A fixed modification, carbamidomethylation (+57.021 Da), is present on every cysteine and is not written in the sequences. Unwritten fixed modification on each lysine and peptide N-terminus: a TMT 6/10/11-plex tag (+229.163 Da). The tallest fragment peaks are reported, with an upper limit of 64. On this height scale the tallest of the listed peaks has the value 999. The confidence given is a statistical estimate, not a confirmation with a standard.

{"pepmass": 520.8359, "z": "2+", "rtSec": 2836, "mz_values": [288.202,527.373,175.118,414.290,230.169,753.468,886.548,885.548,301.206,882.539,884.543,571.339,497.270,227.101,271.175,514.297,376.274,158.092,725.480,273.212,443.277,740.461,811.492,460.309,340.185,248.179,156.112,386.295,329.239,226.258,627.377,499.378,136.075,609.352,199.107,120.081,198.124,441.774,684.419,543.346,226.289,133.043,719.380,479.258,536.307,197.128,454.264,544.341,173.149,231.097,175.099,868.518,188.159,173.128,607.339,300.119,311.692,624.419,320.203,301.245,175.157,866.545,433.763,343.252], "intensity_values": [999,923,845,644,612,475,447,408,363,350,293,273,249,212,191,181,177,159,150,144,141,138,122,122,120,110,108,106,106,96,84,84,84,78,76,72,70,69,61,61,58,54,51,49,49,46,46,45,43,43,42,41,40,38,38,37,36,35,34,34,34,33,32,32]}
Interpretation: ALLPELR (low); alternatively AIIPELR (low)
The I/L forms fit the peaks equally well.
Precursor neutral mass: 1039.657 Da
Peak annotations for the leading candidate:
m/z 158.092: y1-NH3
m/z 175.118: y1
m/z 199.107: int(PE-CO)
m/z 227.101: int(PE)
m/z 230.169: intact tag
m/z 271.175: y2-NH3
m/z 273.212: a1
m/z 288.202: y2
m/z 301.206: b1
m/z 340.185: int(LPE)
m/z 386.295: a2
m/z 414.290: b2
m/z 497.270: y4-NH3
m/z 499.378: a3
m/z 514.297: y4
m/z 527.373: b3
m/z 627.377: y5
m/z 740.461: y6
m/z 753.468: b5
m/z 866.545: b6

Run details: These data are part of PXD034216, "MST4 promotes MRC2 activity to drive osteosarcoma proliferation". Sample organism: Homo sapiens. Conditions of this sample: strain: SaOS-2; material: osteosarcoma cells; tmt mix: MST4 overexpression and empty vector control, three replicates each. Proteins were proteolysed with trypsin. Acquisition details: instrument Orbitrap Fusion, fragmentation HCD.